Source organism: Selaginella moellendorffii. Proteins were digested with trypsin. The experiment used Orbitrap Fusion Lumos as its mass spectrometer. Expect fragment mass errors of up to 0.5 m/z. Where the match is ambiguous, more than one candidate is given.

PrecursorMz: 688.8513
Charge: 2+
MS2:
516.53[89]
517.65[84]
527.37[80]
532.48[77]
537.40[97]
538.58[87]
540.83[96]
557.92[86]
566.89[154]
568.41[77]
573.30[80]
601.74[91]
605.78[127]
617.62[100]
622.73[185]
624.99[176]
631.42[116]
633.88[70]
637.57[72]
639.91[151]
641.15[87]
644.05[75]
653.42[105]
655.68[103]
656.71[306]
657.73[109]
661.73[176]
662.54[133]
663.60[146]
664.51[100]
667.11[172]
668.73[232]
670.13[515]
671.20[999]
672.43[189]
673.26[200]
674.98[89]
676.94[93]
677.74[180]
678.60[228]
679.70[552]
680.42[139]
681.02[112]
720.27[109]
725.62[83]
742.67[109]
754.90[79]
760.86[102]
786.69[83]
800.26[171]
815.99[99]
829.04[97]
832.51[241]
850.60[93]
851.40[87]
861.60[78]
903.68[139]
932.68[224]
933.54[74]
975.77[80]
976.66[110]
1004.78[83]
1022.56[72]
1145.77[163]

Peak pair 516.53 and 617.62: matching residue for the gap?
Gap 101.09: threonine (T), residue mass 101.05.

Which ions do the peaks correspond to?
y5 = 516.53 | y6 = 617.62 | y8 = 832.51 | y9 = 903.68 | y10 = 1004.78 | b8 = 861.60 | b11 = 1145.77 | b5-H2O = 527.37 | p-H2O^2+ = 679.70

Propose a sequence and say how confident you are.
{"MIQTASQTGVQGR": "almost certain"}

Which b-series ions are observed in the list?
b8 and b11.

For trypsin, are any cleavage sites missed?
No.

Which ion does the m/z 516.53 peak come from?
The identity of the m/z 516.53 peak is y5: the last 5 residues (GVQGR), charge 1+.

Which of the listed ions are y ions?
y5, y6, y8, y9 and y10.